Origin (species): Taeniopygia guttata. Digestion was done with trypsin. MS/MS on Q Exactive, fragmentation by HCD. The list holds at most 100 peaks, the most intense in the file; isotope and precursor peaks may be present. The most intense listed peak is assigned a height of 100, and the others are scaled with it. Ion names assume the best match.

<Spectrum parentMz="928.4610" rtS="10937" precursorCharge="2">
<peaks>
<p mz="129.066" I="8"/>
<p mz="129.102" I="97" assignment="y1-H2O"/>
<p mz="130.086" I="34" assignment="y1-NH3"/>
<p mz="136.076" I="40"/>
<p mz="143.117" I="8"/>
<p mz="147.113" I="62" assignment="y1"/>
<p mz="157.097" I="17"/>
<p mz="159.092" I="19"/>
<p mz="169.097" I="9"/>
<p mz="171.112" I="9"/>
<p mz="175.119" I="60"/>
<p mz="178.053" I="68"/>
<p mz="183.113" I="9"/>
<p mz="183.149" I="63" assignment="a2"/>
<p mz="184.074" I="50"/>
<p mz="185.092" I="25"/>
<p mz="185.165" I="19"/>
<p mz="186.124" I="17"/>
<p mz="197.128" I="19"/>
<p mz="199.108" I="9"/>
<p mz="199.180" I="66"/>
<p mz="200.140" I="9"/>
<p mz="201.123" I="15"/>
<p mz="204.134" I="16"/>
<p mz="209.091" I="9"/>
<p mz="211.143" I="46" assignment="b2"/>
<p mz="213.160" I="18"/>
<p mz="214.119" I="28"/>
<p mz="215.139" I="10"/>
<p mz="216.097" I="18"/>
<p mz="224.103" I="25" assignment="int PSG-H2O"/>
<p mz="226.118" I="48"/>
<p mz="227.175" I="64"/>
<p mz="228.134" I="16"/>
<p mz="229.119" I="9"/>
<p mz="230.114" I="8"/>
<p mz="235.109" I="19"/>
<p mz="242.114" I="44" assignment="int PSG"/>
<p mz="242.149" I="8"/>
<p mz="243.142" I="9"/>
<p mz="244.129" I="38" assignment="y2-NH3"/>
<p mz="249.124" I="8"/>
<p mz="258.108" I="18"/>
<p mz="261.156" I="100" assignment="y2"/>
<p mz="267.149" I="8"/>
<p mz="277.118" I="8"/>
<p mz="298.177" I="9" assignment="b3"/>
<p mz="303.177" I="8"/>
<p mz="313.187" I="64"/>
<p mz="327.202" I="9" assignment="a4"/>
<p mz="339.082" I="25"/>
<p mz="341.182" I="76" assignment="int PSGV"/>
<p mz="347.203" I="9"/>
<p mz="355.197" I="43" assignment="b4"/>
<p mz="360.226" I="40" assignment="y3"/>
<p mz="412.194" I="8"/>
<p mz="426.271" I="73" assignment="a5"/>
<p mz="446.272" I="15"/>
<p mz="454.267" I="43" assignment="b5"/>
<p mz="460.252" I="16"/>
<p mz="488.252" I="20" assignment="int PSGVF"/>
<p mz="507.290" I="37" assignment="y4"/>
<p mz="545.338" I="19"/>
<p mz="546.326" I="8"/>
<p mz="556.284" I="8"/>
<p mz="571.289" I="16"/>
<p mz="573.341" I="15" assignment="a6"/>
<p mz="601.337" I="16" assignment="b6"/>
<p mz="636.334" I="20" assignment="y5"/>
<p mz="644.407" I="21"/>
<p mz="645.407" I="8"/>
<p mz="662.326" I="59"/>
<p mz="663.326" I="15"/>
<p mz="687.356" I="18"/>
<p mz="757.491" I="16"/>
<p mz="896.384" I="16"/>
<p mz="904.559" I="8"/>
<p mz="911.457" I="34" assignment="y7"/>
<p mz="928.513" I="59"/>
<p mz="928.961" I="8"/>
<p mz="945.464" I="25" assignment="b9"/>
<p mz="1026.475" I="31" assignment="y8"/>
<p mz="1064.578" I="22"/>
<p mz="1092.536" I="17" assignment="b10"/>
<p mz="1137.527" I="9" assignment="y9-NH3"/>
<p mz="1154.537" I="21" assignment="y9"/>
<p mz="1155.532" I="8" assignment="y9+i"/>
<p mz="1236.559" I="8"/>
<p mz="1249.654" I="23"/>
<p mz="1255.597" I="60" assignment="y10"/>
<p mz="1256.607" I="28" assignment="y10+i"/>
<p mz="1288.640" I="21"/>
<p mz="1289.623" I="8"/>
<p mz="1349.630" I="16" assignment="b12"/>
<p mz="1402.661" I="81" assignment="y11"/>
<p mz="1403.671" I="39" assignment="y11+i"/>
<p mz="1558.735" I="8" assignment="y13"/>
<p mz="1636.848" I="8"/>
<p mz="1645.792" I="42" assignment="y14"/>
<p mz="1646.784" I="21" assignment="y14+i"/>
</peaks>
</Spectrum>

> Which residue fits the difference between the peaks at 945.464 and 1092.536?
For a gap of 147.072, the match is phenylalanine (F), with residue mass 147.068.

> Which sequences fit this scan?
LPSGVFTQDFQEFVNK
Assignment confidence: confident

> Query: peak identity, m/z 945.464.
The peak at m/z 945.464 is assigned to b9, which represents the first 9 residues (LPSGVFTQD), charge 1+.

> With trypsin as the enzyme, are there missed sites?
The peptide contains none.

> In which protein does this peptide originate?
Dual specificity mitogen-activated protein kinase kinase 2 (MAP2K2, H0YRW2), residues 631 to 646.

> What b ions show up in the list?
b2, b3, b4, b5, b6, b9, b10 and b12.